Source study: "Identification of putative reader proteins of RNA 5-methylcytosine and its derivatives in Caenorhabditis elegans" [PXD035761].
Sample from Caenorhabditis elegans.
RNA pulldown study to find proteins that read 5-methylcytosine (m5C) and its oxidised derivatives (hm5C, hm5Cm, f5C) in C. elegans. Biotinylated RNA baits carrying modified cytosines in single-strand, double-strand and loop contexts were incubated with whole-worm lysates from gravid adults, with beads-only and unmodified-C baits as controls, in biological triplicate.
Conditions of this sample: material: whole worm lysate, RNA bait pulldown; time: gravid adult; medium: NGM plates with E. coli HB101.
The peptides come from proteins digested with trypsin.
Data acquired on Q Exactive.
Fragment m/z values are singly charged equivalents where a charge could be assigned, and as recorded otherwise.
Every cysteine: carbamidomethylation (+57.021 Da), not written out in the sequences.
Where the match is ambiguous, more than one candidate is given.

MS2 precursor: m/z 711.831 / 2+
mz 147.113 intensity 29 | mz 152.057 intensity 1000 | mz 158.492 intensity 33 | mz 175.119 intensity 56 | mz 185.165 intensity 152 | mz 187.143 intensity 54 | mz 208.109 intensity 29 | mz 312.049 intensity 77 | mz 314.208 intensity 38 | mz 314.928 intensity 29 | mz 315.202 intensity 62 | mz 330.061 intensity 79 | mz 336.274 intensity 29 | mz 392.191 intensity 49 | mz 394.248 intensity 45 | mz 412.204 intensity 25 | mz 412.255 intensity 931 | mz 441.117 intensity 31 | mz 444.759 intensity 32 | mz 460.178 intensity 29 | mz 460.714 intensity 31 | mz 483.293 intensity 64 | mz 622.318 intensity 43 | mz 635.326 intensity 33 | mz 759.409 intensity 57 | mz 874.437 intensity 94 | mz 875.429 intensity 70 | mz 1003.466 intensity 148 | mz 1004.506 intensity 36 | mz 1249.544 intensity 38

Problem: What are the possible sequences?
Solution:
1. ASGGFEDFEAPPAK (almost certain, 99%)

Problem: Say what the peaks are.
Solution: 147.113 -> y1, 315.202 -> y3, 394.248 -> y4-18, 412.255 -> y4, 483.293 -> y5, 759.409 -> y7, 874.437 -> y8, 1003.466 -> y9

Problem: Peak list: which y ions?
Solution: y1, y3, y4, y5, y7, y8 and y9.

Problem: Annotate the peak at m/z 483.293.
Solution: m/z 483.293 = y5; the last 5 residues (APPAK), charge 1+.

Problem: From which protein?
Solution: DNA repair protein brc-2 (brc-2, G5EG86), residues 103 to 116.

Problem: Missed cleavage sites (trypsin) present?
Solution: Count: 0.